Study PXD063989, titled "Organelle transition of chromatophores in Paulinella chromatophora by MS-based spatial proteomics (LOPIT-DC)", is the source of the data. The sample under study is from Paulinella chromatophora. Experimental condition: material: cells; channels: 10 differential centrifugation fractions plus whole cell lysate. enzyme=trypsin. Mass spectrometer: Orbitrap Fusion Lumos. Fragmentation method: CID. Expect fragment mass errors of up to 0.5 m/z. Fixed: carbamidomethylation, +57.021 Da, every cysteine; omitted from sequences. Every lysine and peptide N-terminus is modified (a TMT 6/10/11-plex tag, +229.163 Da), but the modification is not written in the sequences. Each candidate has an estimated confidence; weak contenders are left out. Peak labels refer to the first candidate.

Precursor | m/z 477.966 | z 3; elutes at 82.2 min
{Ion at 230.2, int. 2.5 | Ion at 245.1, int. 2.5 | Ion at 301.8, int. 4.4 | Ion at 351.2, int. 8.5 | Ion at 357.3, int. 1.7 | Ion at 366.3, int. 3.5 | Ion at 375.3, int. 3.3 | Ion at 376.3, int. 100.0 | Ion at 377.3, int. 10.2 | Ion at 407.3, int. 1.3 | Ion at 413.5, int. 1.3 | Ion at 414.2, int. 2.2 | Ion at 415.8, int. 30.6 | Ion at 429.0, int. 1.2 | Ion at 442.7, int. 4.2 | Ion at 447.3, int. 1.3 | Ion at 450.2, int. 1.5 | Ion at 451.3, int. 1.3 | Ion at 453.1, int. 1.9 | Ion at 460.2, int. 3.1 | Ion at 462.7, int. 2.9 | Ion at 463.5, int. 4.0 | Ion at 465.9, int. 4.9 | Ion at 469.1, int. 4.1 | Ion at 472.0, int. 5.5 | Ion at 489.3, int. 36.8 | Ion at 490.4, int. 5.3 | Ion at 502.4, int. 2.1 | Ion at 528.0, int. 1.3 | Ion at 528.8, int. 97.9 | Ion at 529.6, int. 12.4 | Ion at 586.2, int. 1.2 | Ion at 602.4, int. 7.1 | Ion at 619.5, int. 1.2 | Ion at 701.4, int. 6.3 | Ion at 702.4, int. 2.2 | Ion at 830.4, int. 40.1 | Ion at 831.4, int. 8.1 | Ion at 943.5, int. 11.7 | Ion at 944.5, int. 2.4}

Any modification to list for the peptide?
No, none to report.

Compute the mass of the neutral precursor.
Take the m/z, subtract 1.00728, multiply what remains by 3, and you get 1430.876 Da.

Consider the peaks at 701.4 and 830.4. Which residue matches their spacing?
A difference of 129.0 is observed; it matches glutamate (E), residue mass 129.0.

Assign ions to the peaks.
{"245.1": "y2++", "351.2": "b5++", "366.3": "y4++", "376.3": "y1", "377.3": "y1 M+1", "415.8": "y5++ or b6++", "489.3": "y2", "490.4": "y2 M+1", "528.8": "b8++", "602.4": "y3", "701.4": "b5", "702.4": "b5 M+1", "830.4": "b6", "831.4": "b6 M+1", "943.5": "b7", "944.5": "b7 M+1"}

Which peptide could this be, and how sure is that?
SVEGVELLK (98%)

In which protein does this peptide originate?
DNA-directed RNA polymerase subunit beta'' (rpoC2, B1X3M8), residues 815 to 823.

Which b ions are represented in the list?
b5, b6, b7 and b8.